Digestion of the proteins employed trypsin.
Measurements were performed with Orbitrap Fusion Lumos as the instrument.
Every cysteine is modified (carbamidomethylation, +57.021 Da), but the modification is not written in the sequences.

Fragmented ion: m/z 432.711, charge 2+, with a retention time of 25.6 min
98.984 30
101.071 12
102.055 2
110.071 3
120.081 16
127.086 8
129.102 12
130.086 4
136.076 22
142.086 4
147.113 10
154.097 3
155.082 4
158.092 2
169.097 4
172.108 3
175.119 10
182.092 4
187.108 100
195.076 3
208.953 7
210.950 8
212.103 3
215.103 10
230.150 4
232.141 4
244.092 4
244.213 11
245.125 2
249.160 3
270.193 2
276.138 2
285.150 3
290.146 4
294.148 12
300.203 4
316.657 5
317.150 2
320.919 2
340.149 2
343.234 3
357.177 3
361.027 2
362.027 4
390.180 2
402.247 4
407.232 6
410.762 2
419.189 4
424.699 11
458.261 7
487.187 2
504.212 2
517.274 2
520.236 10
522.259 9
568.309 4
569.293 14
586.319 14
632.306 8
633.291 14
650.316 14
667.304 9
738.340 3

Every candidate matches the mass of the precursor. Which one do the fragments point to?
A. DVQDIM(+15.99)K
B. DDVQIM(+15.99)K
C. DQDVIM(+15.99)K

DVQDIM(+15.99)K, candidate A. b and y ions with a match: 6 for A, 3 for B and 4 for C.

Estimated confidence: 0.99
Assigned peaks:
147.113	y1
294.148	y2
407.232	y3
522.259	y4
650.316	y5
215.103	b2
129.102	y1-H2O
130.086	y1-NH3
230.150	y2-CH4SO
276.138	y2-H2O
343.234	y3-CH4SO
458.261	y4-CH4SO
586.319	y5-CH4SO
632.306	y5-H2O
633.291	y5-NH3
316.657	y5-H2O++
317.150	y5-NH3++
187.108	a2
357.177	int. QDI
504.212	int. QDIM(+15.99)
101.071	immonium Q
Probable second peptide in the scan: QAFTEDR (2+), giving y1 175.119, y2 290.146, y3 419.189, y4 520.236, y5 667.304, y6 738.340